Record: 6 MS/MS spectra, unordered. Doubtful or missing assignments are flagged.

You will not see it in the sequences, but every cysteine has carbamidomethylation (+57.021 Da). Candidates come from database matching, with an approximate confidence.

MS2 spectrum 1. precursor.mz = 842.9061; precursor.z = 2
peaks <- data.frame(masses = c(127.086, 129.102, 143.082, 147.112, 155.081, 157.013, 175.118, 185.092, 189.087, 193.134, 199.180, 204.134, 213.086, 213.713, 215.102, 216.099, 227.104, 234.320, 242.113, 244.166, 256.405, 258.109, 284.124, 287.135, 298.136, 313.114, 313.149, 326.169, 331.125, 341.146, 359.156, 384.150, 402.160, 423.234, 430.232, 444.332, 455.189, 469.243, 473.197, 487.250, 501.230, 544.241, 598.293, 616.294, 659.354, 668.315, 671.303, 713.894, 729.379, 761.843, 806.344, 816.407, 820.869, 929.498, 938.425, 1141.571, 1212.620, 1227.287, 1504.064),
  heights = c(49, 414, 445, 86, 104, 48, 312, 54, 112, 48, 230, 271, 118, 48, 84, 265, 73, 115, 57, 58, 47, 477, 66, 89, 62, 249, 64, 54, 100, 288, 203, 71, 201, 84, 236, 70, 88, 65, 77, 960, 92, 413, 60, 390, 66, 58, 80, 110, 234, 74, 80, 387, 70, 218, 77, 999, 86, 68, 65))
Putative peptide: (+43.01)-VDTNAPDLSLEGPEGK [0.99]
Calculated monoisotopic mass: 1683.7952 Da | Precursor error: +1.5 ppm
Identified fragments: 1141.571 y11+; 487.250 y5+; 258.109 b2+; 143.082 b1+; 129.102 y1-H2O+; 544.241 b5+; 616.294 y6+; 816.407 y8+; 341.146 b3-H2O+; 204.134 y2+; 216.099 internal-TN; 313.114 internal-DTN-H2O; 430.232 y4+; 729.379 y7+; 929.498 y9+; 359.156 b3+; 402.160 internal-DTNA; 213.086 internal-PD; 155.081 internal-GP; 331.125 internal-DTN; 287.135 internal-TNA; 455.189 b4-H2O+; 147.112 y1+; 1212.620 y12+; 938.425 b9-H2O+; 473.197 b4+; 227.104 internal-PE; 284.124 internal-APD; 469.243 y5-H2O+; 598.293 y6-H2O+; 185.092 internal-PD-CO; 326.169 internal-PDL; 127.086 internal-GP-CO

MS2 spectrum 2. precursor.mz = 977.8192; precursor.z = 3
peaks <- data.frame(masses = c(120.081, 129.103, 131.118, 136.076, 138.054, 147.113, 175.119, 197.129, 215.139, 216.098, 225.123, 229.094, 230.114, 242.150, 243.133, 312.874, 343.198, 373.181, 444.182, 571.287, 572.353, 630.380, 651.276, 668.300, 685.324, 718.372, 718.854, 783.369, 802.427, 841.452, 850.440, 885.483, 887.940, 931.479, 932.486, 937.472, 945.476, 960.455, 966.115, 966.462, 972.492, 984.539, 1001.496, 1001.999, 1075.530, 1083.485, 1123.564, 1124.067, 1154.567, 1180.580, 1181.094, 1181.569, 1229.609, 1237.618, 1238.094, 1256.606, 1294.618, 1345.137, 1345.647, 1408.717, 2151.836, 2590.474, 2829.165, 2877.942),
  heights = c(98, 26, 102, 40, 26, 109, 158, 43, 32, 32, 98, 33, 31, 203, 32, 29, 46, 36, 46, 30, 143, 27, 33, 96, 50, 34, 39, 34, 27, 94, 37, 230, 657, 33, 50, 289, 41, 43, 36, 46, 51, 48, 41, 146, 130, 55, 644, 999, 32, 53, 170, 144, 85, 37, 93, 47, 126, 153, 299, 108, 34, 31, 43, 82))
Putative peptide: IQTNNNPFQVPIEEQRGDYDLNAVR isolated at M+1 [0.80] or IQTNNNPFQ(+0.98)VPIEEQRGDYDLNAVR [0.05]
The 1 Da shift has two readings: isotope or deamidation.
Identified fragments under the best match: 1124.067 y19++ M+1; 887.940 y15++; 1123.564 y19++; 1345.647 y23++ M+1; 937.472 y16++; 242.150 b2+; 175.119 y1+; 1345.137 y23++; 1001.999 y17++ M+1; 572.353 y5+; 1294.618 y22++; 120.081 imm. F; 225.123 b2-NH3+; 668.300 b6-NH3+; 1180.580 y20++; 685.324 b6+; 343.198 b3+; 444.182 internal-TNNN; 197.129 internal-VP; 1001.496 y17++; 136.076 imm. Y; 1237.618 y21++; 850.440 y7+; 229.094 internal-NN; 216.098 internal-TN; 215.139 internal-IE-CO; 243.133 internal-IE; 230.114 internal-QT; 571.287 b5+

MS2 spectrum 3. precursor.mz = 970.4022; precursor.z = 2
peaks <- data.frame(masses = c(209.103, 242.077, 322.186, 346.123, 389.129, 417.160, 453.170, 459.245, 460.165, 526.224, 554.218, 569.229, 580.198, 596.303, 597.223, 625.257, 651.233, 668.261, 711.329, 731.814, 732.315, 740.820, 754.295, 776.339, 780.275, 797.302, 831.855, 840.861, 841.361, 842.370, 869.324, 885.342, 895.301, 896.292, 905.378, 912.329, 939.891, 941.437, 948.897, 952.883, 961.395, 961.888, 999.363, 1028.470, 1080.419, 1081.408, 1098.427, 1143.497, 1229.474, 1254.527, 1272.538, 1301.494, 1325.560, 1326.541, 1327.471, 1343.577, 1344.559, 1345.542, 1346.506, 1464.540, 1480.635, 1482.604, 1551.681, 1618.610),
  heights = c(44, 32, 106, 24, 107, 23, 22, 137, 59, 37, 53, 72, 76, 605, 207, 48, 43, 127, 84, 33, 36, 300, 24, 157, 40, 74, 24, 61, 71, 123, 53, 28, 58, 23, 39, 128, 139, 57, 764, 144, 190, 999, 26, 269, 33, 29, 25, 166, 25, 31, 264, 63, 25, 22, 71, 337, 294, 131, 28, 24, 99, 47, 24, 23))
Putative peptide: (+43.01)-SEEAHAEDSVMDHHFR [0.99]
Calculated monoisotopic mass: 1938.7915 Da | Precursor error: -0.8 ppm
Identified fragments: 961.888 p-NH3++; 596.303 y4+; 1343.577 y11+; 740.820 y12++; 1028.470 y8+; 1272.538 y10+; 597.223 b5+; 961.395 p-H2O++; 1143.497 y9+; 776.339 y13++; 459.245 y3+; 912.329 b8+; 668.261 b6+; 842.370 y6+; 389.129 b3+; 322.186 y2+; 1480.635 y12+; 711.329 y5+; 797.302 b7+; 569.229 a5+; 841.361 y14++ M+1; 840.861 y14++; 460.165 b4+; 941.437 y7+; 209.103 internal-AH; 905.378 y15++; 732.315 y12-H2O++ M+1; 1080.419 b10-H2O+; 731.814 y12-H2O++; 242.077 b2-H2O+; 1254.527 y10-H2O+; 999.363 b9+; 1229.474 b11+; 1325.560 y11-H2O+; 1098.427 b10+; 1551.681 y13+; 831.855 y14-H2O++; 1618.610 b14+; 1326.541 y11-NH3+; 453.170 internal-HAED

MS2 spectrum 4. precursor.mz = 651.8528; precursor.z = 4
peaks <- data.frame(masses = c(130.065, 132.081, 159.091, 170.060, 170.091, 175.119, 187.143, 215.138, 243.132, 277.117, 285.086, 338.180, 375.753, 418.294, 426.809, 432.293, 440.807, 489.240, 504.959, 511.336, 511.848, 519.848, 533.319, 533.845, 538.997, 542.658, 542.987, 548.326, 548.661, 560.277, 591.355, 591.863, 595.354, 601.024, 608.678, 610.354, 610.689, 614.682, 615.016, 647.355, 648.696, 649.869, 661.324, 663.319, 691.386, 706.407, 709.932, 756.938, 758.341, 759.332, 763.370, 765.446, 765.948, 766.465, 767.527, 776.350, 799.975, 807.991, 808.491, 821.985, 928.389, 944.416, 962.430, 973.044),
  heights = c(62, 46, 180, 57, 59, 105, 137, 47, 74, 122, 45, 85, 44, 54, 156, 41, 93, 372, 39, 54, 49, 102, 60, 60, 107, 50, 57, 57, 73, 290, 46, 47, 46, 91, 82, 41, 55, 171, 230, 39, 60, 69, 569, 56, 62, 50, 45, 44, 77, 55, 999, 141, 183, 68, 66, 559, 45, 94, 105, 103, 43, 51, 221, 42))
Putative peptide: TIYRNDKRIKLQIWDTAGQER [0.90]
Calculated monoisotopic mass: 2603.3932 Da | Precursor error: -4.3 ppm
Identified fragments: 763.370 b6+; 661.324 y6+; 776.350 y7+; 489.240 y4+; 560.277 y5+; 615.016 y15+++ M+1; 962.430 y8+; 765.948 b12++ M+1; 159.091 imm. W; 614.682 y15+++; 765.446 b12++; 187.143 a2+; 175.119 y1+; 821.985 b13++; 758.341 y7-H2O+; 548.661 b13+++ M+1; 648.696 b15+++; 548.326 b13+++; 610.689 b14+++ M+1; 944.416 y8-H2O+; 215.138 b2+; 756.938 b12-NH3++; 610.354 b14+++; 647.355 p-H2O++++

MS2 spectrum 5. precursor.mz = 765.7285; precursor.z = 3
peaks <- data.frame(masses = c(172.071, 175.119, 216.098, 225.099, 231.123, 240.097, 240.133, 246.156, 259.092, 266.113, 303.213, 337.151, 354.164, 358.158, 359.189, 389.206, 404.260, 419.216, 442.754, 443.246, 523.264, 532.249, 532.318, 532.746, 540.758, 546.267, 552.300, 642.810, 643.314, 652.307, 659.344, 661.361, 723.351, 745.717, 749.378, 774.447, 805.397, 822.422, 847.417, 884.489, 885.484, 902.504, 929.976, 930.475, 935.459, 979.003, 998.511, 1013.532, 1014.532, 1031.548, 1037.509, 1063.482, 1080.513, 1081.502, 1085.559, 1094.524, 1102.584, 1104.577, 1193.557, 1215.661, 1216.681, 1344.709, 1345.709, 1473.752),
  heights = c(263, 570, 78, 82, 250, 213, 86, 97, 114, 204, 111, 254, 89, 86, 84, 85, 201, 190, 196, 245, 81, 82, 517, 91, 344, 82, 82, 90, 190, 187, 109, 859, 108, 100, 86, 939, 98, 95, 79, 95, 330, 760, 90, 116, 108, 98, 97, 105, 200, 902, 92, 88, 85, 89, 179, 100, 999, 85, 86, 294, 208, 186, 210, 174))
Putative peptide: (+43.01)-QKHSQAVEELAEQLEQTKR [0.99]
Calculated monoisotopic mass: 2294.1615 Da | Precursor error: +1.0 ppm
Identified fragments: 1102.584 y9+; 774.447 y6+; 1031.548 y8+; 661.361 y5+; 902.504 y7+; 175.119 y1+; 532.318 y4+; 540.758 b9++; 885.484 y7-NH3+; 1215.661 y10+; 172.071 b1+; 443.246 y7-NH3++; 1345.709 y11+ M+1; 404.260 y3+; 442.754 y7-H2O++; 419.216 b3-H2O+; 1344.709 y11+; 1085.559 y9-NH3+; 1473.752 y12+; 930.475 y16++ M+1; 259.092 internal-EE; 303.213 y2+; 723.351 b6+; 1013.532 y8-H2O+; 805.397 b7-NH3+; 998.511 y17++; 822.422 b7+; 884.489 y7-H2O+; 532.746 b9-NH3++ M+1; 929.976 y16++; 1063.482 b9-NH3+; 358.158 internal-VEE; 1080.513 b9+; 225.099 internal-HS; 532.249 b9-NH3++; 216.098 internal-SQ

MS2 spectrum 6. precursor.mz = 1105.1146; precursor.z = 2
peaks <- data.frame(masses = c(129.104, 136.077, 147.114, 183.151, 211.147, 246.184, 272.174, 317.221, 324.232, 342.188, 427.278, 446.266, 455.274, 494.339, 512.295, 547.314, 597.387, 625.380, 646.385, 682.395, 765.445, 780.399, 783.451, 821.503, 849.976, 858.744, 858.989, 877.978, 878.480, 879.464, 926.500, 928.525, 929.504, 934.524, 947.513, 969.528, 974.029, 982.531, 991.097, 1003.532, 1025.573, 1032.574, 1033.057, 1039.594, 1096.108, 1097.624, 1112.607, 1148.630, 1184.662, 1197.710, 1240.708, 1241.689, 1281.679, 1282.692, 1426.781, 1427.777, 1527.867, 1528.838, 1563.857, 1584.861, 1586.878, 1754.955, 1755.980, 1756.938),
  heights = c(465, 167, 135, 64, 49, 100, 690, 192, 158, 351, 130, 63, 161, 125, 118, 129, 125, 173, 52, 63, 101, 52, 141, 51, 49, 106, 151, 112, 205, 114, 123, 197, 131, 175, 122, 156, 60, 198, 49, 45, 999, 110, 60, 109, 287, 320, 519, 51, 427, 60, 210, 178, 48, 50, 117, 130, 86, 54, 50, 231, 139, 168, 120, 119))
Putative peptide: MPILGLGTWKSPPGQVTEAVK [0.99]
Calculated monoisotopic mass: 2208.1977 Da | Precursor error: +7.7 ppm
Identified fragments: 1025.573 y10+; 1112.607 y11+; 129.104 y1-H2O+; 1184.662 b11+; 342.188 b3+; 1097.624 b10+; 1096.108 p-H2O++; 1584.861 y15+; 1240.708 y12+; 878.480 y17++ M+1; 982.531 b19++; 928.525 y9+; 317.221 y3+; 934.524 y18++; 625.380 b6+; 1754.955 y17+; 455.274 b4+; 324.232 internal-PIL; 969.528 b9+; 783.451 b8+; 147.114 y1+; 1427.777 y13+ M+1; 427.278 a4+; 547.314 y5+; 494.339 internal-PILGL; 597.387 a6+; 512.295 b5+; 1426.781 y13+; 877.978 y17++; 1039.594 y20++; 765.445 b8-H2O+; 246.184 y2+; 183.151 internal-PI-CO; 682.395 b7+; 446.266 y4+; 646.385 y6+; 1563.857 b15+; 211.147 internal-PI

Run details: Sample from Homo sapiens. The protease used was trypsin. Fragmentation was done with HCD.